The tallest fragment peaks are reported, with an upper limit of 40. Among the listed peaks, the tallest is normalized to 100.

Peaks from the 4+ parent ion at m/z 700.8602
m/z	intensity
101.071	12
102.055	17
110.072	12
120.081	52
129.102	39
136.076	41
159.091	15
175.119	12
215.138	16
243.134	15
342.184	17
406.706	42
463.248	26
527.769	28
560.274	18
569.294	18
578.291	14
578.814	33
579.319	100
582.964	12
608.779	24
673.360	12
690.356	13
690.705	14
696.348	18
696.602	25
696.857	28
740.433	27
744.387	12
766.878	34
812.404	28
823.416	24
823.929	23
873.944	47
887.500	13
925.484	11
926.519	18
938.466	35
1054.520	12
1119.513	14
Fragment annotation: 175.119 -> y1 +R, 560.274 -> y4 +EQQ, 673.360 -> y5 +L, 744.387 -> y6 +A, 766.878 -> y12²⁺, 823.416 -> y13²⁺ +I, 873.944 -> y14²⁺ +T, 582.964 -> y14³⁺, 938.466 -> y15²⁺ +E, 342.184 -> b5²⁺, 812.404 -> b6 +E, 406.706 -> b6²⁺, 925.484 -> b7 +L, 463.248 -> b7²⁺, 1054.520 -> b8 +E, 527.769 -> b8²⁺, 578.291 -> b9²⁺ +T, 569.294 -> b9-H2O²⁺, 696.348 -> prec-H2O⁴⁺, 696.602 -> prec-NH3⁴⁺, 215.138 -> int(TI), 243.134 -> int(EL), 101.071 -> immonium Q, 102.055 -> immonium E, 110.072 -> immonium H, 120.081 -> immonium F, 696.857 -> prec-NH3⁴⁺ 13C
Leading candidate: LRHFEELETIMDREKEALEQQR 90%
Modified residues: none
Elemental formula: C119H194N36O40S
Monoisotopic mass: 2799.3974 Da
Precursor mass error: +5.1 ppm
Backbone bonds with an ion: 10 of 21
Protein: SWI/SNF complex subunit SMARCC1 (SMARCC1, Q92922)
Precursor neutral mass: 2799.412 Da

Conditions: This sample is of Homo sapiens origin. Experimental condition: strain: HEK293T; medium: DMEM with 10% fetal calf serum and 2 mM glutamine; method: Q Exactive, HCD, label-free. Protease: trypsin. The peptide ions were fragmented by HCD.